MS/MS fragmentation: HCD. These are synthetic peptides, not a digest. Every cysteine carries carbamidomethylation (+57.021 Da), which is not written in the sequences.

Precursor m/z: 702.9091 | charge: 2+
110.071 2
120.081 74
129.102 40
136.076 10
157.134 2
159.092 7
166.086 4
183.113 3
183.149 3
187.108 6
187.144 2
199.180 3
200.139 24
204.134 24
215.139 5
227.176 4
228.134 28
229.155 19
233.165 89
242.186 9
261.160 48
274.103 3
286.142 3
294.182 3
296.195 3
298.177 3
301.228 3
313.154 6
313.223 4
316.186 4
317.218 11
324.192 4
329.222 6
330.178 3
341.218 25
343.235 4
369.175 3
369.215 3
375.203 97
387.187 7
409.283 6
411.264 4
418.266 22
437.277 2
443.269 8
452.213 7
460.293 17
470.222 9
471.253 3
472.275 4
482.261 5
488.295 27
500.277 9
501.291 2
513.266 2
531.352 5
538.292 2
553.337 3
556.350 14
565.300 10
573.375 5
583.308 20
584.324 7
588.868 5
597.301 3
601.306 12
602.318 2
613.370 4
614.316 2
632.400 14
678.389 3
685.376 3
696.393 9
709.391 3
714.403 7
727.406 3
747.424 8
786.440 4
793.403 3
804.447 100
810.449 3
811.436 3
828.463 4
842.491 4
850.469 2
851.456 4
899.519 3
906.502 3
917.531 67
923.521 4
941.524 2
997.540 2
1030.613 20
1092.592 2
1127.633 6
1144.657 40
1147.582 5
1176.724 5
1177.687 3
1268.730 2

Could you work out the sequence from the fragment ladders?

Precursor neutral mass is 1403.804 Da (m/z 702.9091, charge state 2+).

y series, reading in from the C-terminus, initial value water plus a proton (19.018):
y2 204.134: +185.116 = possibly G + K (order not shown)
y3 317.218: +113.084 = L/I
y4 418.266: +101.048 = T
y5 531.352: +113.086 = L/I
y6 632.400: +101.048 = T
y7 747.424: +115.024 = D
y8 804.447: +57.023 = G
y9 917.531: +113.084 = L/I
y10 1030.613: +113.082 = L/I
y11 1144.657: +114.044 = N
Interval from the last y ion to the full peptide (MH+): 260.15 = possibly F + L/I (order not shown)

In the b series, reading runs from the N-terminus and begins at a proton (1.007):
b2 261.160: +260.153 = possibly F + L/I (order not shown)
b3 375.203: +114.043 = N

Sequence with mass gaps: [260.153 Da]NLLGDTLTL[185.116 Da]. L stands for leucine or isoleucine, which have the same mass.

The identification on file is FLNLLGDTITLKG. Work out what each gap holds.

260.153 = FL (calculated 260.152)
185.116 = KG (calculated 185.116)
Calculated mass 1403.802 Da; observed 1403.804 Da.

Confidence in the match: almost certain
Identified fragments: 120.081 F immonium; 187.108 y(2)-NH3; 187.144 int(TI-CO); 199.180 int(LL-CO); 200.139 int(LN-CO); 204.134 y(2); 215.139 int(TI); 227.176 int(LL); 228.134 int(LN); 233.165 a(2); 242.186 int(LK); 261.160 b(2); 274.103 int(GDT); 286.142 int(LGD); 298.177 int(TIT-H2O); 316.186 int(TIT); 317.218 y(3); 341.218 int(LNL); 343.235 int(TLK); 375.203 b(3); 387.187 int(LGDT); 418.266 y(4); 531.352 y(5); 632.400 y(6); 747.424 y(7); 786.440 y(8)-H2O; 804.447 y(8); 899.519 y(9)-H2O; 917.531 y(9); 1030.613 y(10); 1127.633 y(11)-NH3; 1144.657 y(11)